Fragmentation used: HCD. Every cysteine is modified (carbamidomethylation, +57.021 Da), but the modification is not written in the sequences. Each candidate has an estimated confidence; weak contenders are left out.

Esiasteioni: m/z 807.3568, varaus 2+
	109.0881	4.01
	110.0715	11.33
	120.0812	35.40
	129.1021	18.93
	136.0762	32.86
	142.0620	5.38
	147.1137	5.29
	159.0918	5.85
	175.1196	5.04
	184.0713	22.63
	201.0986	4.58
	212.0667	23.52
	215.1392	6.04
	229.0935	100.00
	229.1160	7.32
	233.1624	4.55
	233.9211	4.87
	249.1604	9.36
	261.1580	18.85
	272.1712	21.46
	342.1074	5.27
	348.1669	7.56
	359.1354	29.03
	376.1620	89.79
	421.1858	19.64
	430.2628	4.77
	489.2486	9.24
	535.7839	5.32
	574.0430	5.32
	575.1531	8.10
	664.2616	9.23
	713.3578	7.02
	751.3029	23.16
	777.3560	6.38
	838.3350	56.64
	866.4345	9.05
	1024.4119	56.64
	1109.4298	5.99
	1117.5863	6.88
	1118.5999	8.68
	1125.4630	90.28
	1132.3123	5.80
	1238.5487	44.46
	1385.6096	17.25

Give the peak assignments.
147.11 y1 +K, 261.16 y2 +N, 421.19 y3 +C, 751.30 y6 +SNE, 838.34 y7 +S, 1024.41 y8 +W, 1125.46 y9 +T, 1238.55 y10 +L, 1385.61 y11 +F, 229.09 b2 +NN, 376.16 b3 +F, 489.25 b4 +L, 129.10 y1-18, 212.07 b2-17, 359.14 b3-17, 201.10 a2, 348.17 a3, 215.14 int. LT, 120.08 imm. F, 159.09 imm. W

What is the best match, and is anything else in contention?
{"NNFLTWSSNECNK": "99%"}

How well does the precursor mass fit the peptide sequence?
Expected m/z 807.3543; deviation +3.1 ppm.